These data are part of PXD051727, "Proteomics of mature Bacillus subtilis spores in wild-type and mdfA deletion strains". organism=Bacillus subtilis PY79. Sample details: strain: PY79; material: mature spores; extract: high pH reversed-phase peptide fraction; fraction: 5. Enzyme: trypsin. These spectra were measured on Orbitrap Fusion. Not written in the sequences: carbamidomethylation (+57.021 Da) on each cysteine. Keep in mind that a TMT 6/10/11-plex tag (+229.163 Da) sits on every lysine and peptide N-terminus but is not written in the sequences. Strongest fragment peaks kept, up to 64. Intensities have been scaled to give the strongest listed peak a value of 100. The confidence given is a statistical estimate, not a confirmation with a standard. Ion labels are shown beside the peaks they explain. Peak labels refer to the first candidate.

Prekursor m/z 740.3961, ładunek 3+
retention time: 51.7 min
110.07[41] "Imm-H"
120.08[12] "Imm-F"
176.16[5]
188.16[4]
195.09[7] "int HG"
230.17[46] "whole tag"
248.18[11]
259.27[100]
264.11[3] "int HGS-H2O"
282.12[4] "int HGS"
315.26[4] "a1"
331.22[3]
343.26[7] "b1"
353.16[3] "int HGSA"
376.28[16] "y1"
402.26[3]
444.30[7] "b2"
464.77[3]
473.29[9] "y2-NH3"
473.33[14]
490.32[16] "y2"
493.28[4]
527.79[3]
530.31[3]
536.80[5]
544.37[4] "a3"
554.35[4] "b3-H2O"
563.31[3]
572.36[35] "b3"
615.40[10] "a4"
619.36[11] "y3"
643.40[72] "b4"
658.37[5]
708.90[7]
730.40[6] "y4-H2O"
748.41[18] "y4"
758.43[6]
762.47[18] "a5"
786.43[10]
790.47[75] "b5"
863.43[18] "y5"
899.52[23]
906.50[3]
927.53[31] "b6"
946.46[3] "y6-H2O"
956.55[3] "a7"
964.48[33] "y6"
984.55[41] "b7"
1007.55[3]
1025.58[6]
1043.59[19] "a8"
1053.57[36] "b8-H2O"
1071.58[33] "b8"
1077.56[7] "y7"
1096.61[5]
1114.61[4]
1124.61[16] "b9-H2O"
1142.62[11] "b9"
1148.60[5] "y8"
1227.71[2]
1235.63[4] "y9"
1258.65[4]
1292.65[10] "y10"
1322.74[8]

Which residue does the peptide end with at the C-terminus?
The residue is lysine (K).

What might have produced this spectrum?
LTQAFHGSAITDEENK
Estimated confidence: secure
Competing matches: none in contention

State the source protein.
UPF0173 metal-dependent hydrolase YtkL (ytkL, Q795U4), residues 103 to 118.

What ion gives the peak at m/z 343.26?
m/z 343.26 is labelled b1, which refers to the first residue (L), charge 1+.